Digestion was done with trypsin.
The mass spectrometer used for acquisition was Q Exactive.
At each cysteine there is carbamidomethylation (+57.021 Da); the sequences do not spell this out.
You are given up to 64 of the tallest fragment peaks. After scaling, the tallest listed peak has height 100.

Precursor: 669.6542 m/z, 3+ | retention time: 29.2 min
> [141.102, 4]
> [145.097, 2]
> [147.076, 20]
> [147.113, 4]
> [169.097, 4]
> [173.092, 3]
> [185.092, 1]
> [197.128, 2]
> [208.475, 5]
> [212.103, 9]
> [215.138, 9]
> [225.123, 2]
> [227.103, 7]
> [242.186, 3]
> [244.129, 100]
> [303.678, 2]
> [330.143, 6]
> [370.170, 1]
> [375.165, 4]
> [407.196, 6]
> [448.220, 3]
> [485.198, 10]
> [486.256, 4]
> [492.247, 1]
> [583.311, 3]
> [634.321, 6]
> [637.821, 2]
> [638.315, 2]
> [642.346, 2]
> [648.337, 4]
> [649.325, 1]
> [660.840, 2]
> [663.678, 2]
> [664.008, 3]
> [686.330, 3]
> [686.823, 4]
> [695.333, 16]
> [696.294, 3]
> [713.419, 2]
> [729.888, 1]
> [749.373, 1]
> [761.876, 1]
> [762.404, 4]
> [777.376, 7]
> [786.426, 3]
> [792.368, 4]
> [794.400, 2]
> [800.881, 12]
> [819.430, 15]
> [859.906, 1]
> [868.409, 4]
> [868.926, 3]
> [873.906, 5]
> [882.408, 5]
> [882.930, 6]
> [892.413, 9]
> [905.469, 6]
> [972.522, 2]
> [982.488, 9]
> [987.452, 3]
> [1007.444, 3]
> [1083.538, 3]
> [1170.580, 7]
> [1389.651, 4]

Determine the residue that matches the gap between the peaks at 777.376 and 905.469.
Peak-to-peak difference 128.093; matches lysine (K), residue mass 128.095.

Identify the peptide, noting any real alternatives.
KLEDAGYKPSANDPNYPQ
Conf.: 0.99

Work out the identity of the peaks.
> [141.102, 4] [none]
> [145.097, 2] [none]
> [147.076, 20] [y1]
> [147.113, 4] [none]
> [169.097, 4] [none]
> [173.092, 3] [none]
> [185.092, 1] [internal-PS]
> [197.128, 2] [none]
> [208.475, 5] [none]
> [212.103, 9] [internal-PN]
> [215.138, 9] [none]
> [225.123, 2] [none]
> [227.103, 7] [y2-NH3]
> [242.186, 3] [b2]
> [244.129, 100] [y2]
> [303.678, 2] [none]
> [330.143, 6] [none]
> [370.170, 1] [internal-PSAN]
> [375.165, 4] [internal-PNY]
> [407.196, 6] [y3]
> [448.220, 3] [none]
> [485.198, 10] [internal-PSAND]
> [486.256, 4] [b4]
> [492.247, 1] [none]
> [583.311, 3] [none]
> [634.321, 6] [none]
> [637.821, 2] [b12++]
> [638.315, 2] [none]
> [642.346, 2] [none]
> [648.337, 4] [none]
> [649.325, 1] [none]
> [660.840, 2] [none]
> [663.678, 2] [none]
> [664.008, 3] [none]
> [686.330, 3] [b13-H2O++]
> [686.823, 4] [b13-NH3++]
> [695.333, 16] [b13++]
> [696.294, 3] [none]
> [713.419, 2] [none]
> [729.888, 1] [none]
> [749.373, 1] [none]
> [761.876, 1] [none]
> [762.404, 4] [none]
> [777.376, 7] [b7]
> [786.426, 3] [none]
> [792.368, 4] [b15-NH3++]
> [794.400, 2] [none]
> [800.881, 12] [b15++]
> [819.430, 15] [none]
> [859.906, 1] [none]
> [868.409, 4] [none]
> [868.926, 3] [none]
> [873.906, 5] [b16-NH3++]
> [882.408, 5] [b16++]
> [882.930, 6] [none]
> [892.413, 9] [none]
> [905.469, 6] [b8]
> [972.522, 2] [none]
> [982.488, 9] [none]
> [987.452, 3] [none]
> [1007.444, 3] [none]
> [1083.538, 3] [none]
> [1170.580, 7] [none]
> [1389.651, 4] [b13]

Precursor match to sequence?
The calculated m/z is 669.6533, so the error is +1.3 ppm.

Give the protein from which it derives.
DUF4148 domain-containing protein (WJ35_18830, A0A1B4LIW0, Burkholderia ubonensis), residues 74 to 91; number of other genes with the same peptide: 2.

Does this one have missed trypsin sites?
Yes; the enzyme missed 1, after K1.